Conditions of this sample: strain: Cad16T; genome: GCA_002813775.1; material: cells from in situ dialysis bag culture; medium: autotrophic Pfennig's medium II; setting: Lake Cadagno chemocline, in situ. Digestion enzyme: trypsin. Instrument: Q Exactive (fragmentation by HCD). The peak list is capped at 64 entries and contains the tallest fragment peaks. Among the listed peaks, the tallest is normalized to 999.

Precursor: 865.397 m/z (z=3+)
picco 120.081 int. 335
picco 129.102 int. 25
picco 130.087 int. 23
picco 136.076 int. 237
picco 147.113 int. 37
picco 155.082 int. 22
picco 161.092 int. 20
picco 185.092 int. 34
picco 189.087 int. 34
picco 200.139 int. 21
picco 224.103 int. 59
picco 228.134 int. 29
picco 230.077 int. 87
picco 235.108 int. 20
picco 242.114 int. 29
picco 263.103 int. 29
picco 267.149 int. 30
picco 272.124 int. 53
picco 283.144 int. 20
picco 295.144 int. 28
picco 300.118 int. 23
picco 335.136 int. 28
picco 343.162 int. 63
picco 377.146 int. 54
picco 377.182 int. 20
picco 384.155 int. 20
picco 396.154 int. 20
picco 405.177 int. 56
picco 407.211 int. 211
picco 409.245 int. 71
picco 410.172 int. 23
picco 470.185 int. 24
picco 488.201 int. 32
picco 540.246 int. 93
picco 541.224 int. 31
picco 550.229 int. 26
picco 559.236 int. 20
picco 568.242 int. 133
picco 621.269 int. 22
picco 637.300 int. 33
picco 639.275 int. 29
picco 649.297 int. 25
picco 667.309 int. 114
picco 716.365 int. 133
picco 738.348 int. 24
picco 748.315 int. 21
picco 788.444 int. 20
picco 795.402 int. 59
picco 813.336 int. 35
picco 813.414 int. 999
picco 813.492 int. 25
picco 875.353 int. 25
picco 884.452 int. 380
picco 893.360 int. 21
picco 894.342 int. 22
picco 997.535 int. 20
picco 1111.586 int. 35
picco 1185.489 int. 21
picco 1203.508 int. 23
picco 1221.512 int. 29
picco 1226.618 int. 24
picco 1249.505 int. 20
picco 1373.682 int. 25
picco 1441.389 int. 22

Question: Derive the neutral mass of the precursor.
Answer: It comes to 2593.169 Da, via (m/z − 1.00728) × 3.

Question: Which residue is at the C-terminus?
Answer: That is lysine (K).

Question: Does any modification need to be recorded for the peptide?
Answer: No, none.

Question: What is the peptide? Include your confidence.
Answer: STTTDANGYYFFDNLAPGSYYVK, very high

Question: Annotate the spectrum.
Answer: immonium F at 120.081, y1-H2O+ at 129.102, y1-NH3+ at 130.087, immonium Y at 136.076, y1+ at 147.113, PG internal at 155.082, a2+ at 161.092, b2+ at 189.087, NL-CO internal at 200.139, PGS-H2O internal at 224.103, NL internal at 228.134, DN internal at 230.077, FD-CO internal at 235.108, PGS internal at 242.114, FD internal at 263.103, FF-CO internal at 267.149, b3-H2O+ at 272.124, FF internal at 295.144, NGY internal at 335.136, DNL internal at 343.162, FDN internal at 377.146, GYY internal at 384.155, PGSY internal at 405.177, y7++ at 407.211, y3+ at 409.245, FFD internal at 410.172, b5-H2O+ at 488.201, b6-H2O+ at 559.236, PGSYY internal at 568.242, YYFF internal at 621.269, PGSYYV internal at 667.309, y6+ at 716.365, b8+ at 748.315, y7-H2O+ at 795.402, y7+ at 813.414, y8+ at 884.452, b9-H2O+ at 893.360, b9-NH3+ at 894.342, y9+ at 997.535, y10+ at 1111.586, b11-H2O+ at 1203.508, b11+ at 1221.512, y11+ at 1226.618, y12+ at 1373.682